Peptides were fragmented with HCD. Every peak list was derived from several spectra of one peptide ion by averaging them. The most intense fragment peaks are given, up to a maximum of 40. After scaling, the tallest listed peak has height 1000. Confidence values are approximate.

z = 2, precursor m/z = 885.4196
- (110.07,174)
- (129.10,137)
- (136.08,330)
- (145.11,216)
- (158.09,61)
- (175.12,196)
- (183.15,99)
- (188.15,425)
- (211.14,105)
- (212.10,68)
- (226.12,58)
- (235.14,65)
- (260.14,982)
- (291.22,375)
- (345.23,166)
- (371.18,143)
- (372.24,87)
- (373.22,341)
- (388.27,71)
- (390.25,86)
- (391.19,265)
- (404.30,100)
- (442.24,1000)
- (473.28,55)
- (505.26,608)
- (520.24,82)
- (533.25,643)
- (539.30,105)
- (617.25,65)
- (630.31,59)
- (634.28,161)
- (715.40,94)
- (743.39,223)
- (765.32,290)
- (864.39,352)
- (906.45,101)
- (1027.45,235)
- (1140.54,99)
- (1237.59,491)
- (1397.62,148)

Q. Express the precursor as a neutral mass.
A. 1768.825 Da, which is the difference m/z − 1.00728 multiplied by 2.

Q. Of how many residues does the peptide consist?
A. Residue count: 13.

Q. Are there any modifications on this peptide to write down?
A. Yes. What should be reported: an iTRAQ 4-plex tag on the N-terminus and carbamidomethylation on C3.

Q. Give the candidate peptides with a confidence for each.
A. (+144.10)-DIC(+57.02)PLYVMNESER
Chance of being right: 99%
Next best: none close

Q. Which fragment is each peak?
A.
175.12 → y1
391.19 → y3
520.24 → y4
634.28 → y5
765.32 → y6
864.39 → y7
1027.45 → y8
1140.54 → y9
1237.59 → y10
1397.62 → y11
260.14 → b1
373.22 → b2
533.25 → b3
630.31 → b4
743.39 → b5
906.45 → b6
158.09 → y1-NH3
617.25 → y5-NH3
345.23 → a2
505.26 → a3
715.40 → a5
183.15 → int(PL-CO)
211.14 → int(PL)
371.18 → int(IC(+57.02)P)
473.28 → int(PLYV)
136.08 → imm(Y)
145.11 → tag ion

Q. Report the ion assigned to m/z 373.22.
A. m/z 373.22 is labelled b2, which refers to the first 2 residues (DI), charge 1+.